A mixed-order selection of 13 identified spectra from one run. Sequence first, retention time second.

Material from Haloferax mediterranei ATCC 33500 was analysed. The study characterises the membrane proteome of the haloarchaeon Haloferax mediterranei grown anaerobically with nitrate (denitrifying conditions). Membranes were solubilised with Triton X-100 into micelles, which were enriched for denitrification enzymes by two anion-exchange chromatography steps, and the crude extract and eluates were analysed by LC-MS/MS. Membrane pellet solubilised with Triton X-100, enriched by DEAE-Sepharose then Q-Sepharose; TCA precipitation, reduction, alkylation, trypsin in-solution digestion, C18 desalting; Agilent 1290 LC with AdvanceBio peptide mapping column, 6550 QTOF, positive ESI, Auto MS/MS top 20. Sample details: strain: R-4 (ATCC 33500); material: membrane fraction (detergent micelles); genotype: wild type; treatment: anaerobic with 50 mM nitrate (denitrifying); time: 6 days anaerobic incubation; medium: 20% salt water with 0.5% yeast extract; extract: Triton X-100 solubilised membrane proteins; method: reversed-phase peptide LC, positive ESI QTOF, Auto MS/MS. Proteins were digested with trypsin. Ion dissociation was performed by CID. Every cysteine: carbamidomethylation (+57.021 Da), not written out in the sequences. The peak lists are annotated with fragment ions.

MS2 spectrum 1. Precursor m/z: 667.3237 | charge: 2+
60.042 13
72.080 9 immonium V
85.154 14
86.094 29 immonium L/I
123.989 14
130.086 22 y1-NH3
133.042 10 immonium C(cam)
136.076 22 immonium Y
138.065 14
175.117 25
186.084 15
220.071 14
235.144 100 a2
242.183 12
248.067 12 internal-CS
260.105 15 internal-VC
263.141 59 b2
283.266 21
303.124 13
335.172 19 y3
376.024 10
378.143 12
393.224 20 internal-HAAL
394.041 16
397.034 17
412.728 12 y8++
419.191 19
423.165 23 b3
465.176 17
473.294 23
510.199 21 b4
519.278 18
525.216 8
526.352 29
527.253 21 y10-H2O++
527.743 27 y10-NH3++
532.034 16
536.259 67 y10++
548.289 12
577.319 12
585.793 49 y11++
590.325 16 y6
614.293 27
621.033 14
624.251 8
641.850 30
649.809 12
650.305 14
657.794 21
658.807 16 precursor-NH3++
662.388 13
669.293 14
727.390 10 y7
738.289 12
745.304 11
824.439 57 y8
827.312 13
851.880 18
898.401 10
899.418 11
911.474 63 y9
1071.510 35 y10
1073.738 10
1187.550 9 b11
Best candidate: YVCSPHAALGMK (99%)
tR = 36.5 min

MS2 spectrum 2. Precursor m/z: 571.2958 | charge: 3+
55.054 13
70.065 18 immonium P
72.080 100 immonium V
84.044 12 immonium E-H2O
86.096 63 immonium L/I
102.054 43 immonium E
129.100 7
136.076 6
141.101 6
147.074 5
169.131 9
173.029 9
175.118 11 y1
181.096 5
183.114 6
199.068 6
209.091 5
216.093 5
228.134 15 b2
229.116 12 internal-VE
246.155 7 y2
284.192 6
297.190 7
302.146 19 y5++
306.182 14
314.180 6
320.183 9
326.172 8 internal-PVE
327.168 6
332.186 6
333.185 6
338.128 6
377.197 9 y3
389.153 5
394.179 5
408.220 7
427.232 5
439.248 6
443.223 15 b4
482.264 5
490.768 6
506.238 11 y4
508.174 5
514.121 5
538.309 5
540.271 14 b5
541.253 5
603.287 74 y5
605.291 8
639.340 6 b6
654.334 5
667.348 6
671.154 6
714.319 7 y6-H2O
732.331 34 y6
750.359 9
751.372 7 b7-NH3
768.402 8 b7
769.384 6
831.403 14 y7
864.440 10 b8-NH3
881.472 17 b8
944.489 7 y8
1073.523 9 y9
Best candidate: INSQPVELVEPEMAR (99%)
tR = 64.5 min

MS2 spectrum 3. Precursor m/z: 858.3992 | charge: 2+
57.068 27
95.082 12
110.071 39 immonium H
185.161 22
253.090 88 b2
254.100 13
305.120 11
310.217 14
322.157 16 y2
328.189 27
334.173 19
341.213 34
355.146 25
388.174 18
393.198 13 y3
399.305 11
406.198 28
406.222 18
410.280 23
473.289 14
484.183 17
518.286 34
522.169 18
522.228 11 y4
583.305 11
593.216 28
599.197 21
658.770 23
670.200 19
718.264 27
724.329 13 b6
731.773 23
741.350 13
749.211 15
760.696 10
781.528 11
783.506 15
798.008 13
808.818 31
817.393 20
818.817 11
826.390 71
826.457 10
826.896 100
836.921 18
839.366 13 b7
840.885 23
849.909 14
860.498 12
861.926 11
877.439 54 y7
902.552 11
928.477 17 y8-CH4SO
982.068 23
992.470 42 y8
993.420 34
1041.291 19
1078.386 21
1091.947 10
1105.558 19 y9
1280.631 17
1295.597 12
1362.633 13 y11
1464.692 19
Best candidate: HDTEQIDELLEAM(+15.99)R (99%)
tR = 60.1 min

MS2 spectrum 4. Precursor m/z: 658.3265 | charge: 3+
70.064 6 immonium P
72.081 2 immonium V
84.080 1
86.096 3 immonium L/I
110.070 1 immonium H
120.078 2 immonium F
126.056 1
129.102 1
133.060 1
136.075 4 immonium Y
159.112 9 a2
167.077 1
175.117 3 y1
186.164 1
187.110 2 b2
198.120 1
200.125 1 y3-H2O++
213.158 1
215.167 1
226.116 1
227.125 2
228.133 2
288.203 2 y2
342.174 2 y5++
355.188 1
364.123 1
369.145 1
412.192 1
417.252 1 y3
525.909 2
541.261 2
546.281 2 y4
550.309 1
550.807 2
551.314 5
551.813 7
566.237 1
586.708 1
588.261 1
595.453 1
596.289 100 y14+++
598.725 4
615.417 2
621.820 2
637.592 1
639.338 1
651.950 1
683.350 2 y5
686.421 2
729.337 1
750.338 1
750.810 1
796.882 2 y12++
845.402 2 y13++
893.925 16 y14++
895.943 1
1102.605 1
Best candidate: SVPPWQEVGFYHEELR (99%)
tR = 77.5 min

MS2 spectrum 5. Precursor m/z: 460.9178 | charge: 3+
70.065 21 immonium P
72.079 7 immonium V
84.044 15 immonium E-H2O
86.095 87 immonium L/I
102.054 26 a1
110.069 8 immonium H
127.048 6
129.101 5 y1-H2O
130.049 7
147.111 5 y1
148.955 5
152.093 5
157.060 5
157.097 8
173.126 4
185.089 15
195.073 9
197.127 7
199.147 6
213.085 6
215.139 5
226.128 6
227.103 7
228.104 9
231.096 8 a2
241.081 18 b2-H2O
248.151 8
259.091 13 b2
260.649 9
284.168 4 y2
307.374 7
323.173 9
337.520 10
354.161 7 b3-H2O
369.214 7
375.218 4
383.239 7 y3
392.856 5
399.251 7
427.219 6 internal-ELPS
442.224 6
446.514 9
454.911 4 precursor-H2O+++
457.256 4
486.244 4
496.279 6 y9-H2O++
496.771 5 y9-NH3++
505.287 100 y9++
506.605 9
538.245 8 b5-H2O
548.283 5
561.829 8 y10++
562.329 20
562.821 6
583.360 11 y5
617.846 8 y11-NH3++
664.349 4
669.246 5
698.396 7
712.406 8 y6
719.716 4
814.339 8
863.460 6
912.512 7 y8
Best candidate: EELPSLESLVHK (99%)
tR = 72.1 min

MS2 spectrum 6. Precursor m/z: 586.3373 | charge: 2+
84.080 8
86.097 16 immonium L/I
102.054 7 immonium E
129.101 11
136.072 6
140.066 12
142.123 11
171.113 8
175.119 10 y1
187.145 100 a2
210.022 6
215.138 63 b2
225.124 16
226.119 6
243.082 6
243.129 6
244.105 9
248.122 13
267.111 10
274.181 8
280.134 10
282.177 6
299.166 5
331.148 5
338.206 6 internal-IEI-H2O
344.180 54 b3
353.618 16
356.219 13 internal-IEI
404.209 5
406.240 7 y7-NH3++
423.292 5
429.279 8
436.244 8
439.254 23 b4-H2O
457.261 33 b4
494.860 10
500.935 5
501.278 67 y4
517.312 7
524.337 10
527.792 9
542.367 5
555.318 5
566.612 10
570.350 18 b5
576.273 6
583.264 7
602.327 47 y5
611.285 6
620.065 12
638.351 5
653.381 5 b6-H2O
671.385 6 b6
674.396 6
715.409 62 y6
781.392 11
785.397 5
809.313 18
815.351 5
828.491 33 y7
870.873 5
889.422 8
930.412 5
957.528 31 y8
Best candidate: TIEILTPTQR (99%)
tR = 54.1 min

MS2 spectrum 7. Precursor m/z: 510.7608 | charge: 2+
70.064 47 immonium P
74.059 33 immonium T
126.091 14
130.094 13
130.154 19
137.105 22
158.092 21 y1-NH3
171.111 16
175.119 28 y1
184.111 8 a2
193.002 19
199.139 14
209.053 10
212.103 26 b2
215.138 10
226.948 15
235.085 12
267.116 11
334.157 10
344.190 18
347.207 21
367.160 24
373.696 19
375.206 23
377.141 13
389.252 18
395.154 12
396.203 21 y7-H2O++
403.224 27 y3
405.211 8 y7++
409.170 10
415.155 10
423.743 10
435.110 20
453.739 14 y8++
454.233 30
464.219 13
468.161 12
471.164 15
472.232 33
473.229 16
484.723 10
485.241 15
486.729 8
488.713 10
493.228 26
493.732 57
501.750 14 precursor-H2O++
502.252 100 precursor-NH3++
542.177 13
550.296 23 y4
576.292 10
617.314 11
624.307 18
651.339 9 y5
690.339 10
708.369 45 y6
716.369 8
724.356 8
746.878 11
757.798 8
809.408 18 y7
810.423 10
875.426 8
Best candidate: NPTGTFLDR (99%)
tR = 40.1 min

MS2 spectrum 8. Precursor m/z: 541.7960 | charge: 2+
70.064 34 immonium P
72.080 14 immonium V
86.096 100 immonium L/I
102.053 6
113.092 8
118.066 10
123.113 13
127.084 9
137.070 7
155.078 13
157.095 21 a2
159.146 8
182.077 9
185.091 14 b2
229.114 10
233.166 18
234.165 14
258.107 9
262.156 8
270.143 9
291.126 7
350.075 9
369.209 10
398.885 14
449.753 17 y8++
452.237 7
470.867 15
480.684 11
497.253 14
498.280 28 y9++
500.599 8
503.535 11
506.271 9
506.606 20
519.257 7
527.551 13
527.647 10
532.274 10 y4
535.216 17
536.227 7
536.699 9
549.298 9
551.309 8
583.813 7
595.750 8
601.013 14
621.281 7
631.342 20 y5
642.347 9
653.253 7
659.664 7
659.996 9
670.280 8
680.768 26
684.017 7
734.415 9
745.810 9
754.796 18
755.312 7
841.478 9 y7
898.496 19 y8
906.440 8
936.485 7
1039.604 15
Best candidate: SPGPLVELDR (99%)
tR = 53.3 min

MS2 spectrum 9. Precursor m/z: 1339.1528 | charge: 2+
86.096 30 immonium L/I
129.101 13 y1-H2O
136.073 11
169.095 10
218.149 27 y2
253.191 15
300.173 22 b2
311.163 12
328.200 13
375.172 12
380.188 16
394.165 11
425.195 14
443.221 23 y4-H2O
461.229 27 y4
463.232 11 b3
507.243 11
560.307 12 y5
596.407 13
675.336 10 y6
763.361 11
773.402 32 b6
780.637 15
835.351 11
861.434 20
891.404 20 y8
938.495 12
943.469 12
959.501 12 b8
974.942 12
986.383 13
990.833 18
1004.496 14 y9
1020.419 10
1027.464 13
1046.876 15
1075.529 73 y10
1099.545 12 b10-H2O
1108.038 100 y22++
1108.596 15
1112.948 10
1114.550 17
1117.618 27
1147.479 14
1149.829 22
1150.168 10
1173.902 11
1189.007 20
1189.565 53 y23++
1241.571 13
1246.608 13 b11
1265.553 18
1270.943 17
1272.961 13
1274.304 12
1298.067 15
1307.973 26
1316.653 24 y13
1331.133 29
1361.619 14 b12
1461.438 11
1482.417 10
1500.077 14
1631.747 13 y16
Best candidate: LWYPNVSVSAEDGAIAIESDVENAK (99%)
tR = 100.0 min

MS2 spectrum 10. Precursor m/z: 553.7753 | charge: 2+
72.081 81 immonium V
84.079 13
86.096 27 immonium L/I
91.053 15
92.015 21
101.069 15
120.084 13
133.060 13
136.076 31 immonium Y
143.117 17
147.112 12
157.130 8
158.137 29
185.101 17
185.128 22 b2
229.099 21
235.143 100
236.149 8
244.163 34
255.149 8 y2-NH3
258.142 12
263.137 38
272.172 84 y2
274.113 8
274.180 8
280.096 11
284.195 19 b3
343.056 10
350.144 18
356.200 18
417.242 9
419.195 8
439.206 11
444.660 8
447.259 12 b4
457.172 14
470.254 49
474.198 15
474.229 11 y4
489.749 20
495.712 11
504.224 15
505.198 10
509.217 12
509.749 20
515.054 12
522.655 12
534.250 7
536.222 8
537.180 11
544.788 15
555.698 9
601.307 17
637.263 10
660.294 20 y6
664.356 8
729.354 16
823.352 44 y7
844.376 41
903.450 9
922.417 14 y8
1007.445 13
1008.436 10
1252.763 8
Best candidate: LAVYGESDPR (99%)
tR = 33.1 min

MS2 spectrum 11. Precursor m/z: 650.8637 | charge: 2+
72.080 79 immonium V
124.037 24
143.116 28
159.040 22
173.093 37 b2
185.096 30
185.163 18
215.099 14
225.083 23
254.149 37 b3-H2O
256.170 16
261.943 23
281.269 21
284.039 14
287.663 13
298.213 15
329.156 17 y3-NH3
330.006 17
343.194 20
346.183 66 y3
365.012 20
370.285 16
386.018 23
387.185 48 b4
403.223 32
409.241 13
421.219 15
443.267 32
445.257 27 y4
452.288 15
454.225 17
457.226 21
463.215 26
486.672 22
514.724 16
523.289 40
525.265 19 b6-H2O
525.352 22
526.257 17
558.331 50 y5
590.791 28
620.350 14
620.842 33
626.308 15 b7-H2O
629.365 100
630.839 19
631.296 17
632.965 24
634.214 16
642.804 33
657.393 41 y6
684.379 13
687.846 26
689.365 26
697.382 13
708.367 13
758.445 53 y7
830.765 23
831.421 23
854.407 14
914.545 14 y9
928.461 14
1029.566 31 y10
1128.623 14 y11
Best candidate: ATVDGVTVLVGNR (99%)
tR = 59.1 min

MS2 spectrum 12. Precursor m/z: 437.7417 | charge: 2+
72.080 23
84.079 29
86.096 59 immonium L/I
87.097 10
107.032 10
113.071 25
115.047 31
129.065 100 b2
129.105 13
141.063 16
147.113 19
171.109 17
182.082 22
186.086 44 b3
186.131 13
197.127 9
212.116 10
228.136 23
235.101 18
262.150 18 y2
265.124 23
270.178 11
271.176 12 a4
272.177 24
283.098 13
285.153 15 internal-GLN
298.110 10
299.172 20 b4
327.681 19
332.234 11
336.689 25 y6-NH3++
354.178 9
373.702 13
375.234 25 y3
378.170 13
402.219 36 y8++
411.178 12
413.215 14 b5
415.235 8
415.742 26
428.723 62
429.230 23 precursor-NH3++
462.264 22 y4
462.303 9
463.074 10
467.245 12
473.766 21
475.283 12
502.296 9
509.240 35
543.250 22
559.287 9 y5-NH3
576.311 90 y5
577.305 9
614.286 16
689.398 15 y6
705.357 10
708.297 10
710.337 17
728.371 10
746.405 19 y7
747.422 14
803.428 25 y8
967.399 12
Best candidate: AGGLNSLSR (99%)
tR = 25.2 min

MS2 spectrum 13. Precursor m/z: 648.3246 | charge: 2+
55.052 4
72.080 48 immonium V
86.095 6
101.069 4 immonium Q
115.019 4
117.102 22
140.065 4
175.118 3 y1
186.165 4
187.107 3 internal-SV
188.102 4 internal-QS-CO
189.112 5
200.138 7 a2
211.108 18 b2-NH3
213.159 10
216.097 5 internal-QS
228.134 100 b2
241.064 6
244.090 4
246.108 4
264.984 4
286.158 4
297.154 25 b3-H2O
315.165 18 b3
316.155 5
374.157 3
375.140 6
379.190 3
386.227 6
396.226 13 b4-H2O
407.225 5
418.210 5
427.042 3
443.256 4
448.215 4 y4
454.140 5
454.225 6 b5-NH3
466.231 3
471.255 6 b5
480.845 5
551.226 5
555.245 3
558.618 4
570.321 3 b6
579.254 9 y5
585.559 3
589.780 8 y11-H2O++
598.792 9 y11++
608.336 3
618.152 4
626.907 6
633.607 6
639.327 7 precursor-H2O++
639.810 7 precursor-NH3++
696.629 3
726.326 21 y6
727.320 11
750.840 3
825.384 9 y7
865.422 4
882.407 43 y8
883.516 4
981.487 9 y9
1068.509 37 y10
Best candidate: VQSVGVFMGSER (99%)
tR = 52.6 min